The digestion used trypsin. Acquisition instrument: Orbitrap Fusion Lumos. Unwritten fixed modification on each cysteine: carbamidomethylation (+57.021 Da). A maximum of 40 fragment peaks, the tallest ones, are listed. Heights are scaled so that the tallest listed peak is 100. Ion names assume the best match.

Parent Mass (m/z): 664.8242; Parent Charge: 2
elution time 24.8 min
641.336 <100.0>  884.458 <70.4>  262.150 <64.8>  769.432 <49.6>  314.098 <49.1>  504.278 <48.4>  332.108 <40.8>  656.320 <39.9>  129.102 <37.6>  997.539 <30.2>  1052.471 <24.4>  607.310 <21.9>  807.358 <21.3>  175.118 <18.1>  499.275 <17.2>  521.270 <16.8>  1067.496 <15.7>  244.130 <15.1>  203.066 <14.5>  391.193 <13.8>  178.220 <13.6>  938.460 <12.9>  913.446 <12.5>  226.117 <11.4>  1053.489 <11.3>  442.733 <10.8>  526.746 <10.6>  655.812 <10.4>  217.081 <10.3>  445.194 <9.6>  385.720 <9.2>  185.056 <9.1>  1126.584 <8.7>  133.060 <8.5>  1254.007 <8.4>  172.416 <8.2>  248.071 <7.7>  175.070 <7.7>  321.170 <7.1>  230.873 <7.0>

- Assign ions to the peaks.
  175.070 (a2+); 175.118 (y1+); 185.056 (b2-H2O+); 203.066 (b2+); 217.081 (internal-SE); 244.130 (internal-DK); 262.150 (y2+); 314.098 (b3-H2O+); 321.170 (y5++); 332.108 (b3+); 391.193 (y3+); 442.733 (y7++); 445.194 (b4+); 499.275 (y8++); 504.278 (y4+); 607.310 (y10++); 641.336 (y5+); 655.812 (parent-H2O++); 769.432 (y6+); 807.358 (b7-H2O+); 884.458 (y7+); 938.460 (b8+); 997.539 (y8+); 1067.496 (b9+); 1126.584 (y9+)

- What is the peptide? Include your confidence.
  DSELDKHLESR (very high, 99%)

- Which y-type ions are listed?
  y1, y2, y3, y4, y5, y6, y7, y8, y9 and y10.

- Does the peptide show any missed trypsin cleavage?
  The chain stayed uncut after K6, which makes 1.

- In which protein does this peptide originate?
  Protein phosphatase 1B (PPM1B, O75688), residues 309 to 319.

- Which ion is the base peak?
  m/z 641.336: y5+, the last 5 residues (HLESR), charge 1+.